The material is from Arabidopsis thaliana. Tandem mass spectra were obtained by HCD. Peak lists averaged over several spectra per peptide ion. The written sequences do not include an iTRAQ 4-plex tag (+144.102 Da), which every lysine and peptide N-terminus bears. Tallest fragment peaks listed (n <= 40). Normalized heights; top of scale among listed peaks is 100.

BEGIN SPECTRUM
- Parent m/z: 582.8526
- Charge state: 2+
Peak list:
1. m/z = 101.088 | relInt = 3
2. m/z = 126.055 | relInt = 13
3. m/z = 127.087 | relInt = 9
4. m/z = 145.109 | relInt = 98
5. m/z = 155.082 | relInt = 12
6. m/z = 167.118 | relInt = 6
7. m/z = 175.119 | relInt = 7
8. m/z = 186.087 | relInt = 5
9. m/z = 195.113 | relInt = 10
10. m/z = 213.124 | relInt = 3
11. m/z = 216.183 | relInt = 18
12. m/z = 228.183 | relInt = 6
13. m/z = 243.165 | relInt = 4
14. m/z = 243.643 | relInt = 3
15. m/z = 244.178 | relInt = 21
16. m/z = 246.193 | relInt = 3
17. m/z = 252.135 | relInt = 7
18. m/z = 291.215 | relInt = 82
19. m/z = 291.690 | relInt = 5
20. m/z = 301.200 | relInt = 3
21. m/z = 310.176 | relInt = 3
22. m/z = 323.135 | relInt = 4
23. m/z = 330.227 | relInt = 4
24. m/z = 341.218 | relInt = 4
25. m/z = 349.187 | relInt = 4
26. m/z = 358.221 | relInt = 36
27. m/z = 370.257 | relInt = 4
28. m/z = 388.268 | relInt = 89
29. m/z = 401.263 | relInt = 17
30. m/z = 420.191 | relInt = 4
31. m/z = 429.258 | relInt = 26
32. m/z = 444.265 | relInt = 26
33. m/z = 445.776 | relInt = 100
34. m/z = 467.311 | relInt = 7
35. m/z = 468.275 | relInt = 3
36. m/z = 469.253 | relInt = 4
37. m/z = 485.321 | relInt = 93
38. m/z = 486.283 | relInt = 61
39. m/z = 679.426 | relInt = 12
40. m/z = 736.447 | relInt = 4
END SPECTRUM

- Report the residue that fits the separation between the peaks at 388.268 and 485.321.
  Subtraction gives 97.053, which matches the residue mass of proline (P) (97.053).

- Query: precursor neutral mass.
  With 1.00728 as the proton mass, (m/z − 1.00728) × 2 = 1163.691 Da.

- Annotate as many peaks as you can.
  y1 at 291.215 | y2 at 388.268 | y3 at 485.321 | y4^2+ at 291.690 | y5 at 679.426 | y6 at 736.447 | b1 at 244.178 | b2 at 358.221 | b3 at 429.258 | b4 at 486.283 | y2-18 at 370.257 | y3-18 at 467.311 | b4-17 at 469.253 | a1 at 216.183 | a2 at 330.227 | a3 at 401.263 | GP-28 internal at 127.087 | GP internal at 155.082 | PP-28 internal at 167.118 | NA internal at 186.087 | PP internal at 195.113 | GPP internal at 252.135 | GPPP internal at 349.187 | tag ion at 145.109

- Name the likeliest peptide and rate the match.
  1) VNAGPPPPK, 99%

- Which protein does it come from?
  29 kDa ribonucleoprotein, chloroplastic (CP29A, Q43349), residues 172 to 180; it is shared, with other genes numbering 1.

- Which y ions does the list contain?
  y1, y2, y3, y4, y5 and y6.

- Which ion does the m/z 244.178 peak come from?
  m/z 244.178: b1, the first residue (V), charge 1+.

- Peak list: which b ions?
  b1, b2, b3 and b4.